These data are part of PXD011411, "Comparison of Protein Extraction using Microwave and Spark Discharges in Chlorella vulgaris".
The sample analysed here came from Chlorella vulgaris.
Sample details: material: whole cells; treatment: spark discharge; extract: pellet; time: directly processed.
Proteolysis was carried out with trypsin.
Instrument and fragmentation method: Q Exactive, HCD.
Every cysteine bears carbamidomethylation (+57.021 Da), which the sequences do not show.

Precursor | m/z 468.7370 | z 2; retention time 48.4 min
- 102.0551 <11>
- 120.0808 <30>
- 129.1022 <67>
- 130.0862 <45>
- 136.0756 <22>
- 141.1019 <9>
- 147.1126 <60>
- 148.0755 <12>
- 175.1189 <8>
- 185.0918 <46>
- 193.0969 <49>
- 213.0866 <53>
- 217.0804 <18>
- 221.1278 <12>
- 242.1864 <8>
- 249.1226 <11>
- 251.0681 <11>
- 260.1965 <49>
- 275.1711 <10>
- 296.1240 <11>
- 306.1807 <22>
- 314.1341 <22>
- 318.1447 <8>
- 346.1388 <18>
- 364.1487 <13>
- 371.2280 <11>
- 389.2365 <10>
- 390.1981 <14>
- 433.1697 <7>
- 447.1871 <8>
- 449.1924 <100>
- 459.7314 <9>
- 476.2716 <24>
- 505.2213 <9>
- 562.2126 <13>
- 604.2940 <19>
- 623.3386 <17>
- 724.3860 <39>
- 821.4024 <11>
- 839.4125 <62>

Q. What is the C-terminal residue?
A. Lysine, symbol K.

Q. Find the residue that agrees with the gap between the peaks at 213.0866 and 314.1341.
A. Difference 101.0475, in line with threonine (T) (residue mass 101.0477).

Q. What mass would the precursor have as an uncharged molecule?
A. Neutral mass: 935.459 Da; formula: (m/z − 1.00728) × 2.

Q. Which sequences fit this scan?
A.
* PDTFSELK - confident, 99%

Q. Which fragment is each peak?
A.
y1-H2O 129.1022
y7 839.4125
y1 147.1126
b2 213.0866
y2 260.1965
a2 185.0918
y1-NH3 130.0862
y6 724.3860
F immonium 120.0808
y4 476.2716
b3 314.1341
int(DTF-H2O) 346.1388
int(DT) 217.0804
y5 623.3386
int(DTF) 364.1487
int(TF-CO) 221.1278
b3-H2O 296.1240
y7-H2O 821.4024
y3-H2O 371.2280
E immonium 102.0551
int(TF) 249.1226
y3 389.2365
precursor-H2O(2+) 459.7314
y2-H2O 242.1864

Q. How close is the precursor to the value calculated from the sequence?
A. By calculation the m/z is 468.7373, which means an error of -0.6 ppm.